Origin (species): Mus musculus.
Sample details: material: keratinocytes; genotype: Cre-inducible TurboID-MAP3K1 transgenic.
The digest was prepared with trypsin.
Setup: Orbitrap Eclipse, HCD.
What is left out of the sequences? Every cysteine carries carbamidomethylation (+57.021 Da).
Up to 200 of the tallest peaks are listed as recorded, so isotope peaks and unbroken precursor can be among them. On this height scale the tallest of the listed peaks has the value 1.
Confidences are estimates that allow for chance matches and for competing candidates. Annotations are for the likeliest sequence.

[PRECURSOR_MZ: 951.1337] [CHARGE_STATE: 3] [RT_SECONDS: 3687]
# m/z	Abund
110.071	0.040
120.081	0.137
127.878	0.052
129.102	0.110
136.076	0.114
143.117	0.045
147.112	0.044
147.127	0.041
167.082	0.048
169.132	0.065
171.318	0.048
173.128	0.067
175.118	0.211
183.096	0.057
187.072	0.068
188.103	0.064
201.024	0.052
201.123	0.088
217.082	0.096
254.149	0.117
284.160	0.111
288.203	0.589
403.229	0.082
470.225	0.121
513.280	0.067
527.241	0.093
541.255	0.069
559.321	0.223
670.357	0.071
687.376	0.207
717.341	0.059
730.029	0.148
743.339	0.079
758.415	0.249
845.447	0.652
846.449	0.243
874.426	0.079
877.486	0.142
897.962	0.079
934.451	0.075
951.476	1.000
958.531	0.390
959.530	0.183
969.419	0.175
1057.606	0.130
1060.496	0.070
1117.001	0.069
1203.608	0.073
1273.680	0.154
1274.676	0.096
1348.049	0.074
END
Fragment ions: 175.118 (y1), 288.203 (y2), 403.229 (y3), 559.321 (y5), 687.376 (y6), 758.415 (y7), 845.447 (y8), 958.531 (y9), 1057.606 (y10), 1273.680 (y12), 187.072 (b2), 470.225 (b5), 541.255 (b6), 1060.496 (b11), 670.357 (y6-NH3), 173.128 (internal LS-CO), 201.123 (internal LS), 217.082 (internal SE), 284.160 (internal P(+15.99)GL), 120.081 (immonium F), 846.449 (y8 isotope), 959.530 (y9 isotope), 1274.676 (y12 isotope)
Peptide call: GEP(+15.99)GLAGDSFLSSGSSISEVLSAQGVDLR [medium]